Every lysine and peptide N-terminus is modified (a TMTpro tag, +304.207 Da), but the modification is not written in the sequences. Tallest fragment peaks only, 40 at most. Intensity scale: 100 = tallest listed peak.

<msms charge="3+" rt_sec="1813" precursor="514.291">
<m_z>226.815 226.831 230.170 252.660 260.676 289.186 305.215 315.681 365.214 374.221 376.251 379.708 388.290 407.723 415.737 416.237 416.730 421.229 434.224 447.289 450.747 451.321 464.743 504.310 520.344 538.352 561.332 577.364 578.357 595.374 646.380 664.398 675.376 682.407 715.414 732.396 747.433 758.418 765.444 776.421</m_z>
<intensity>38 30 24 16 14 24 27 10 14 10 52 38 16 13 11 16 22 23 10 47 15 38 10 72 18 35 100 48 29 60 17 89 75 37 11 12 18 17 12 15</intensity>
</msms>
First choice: none found

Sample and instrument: Proteins were subjected to digestion with trypsin. Instrument used: Orbitrap Fusion Lumos.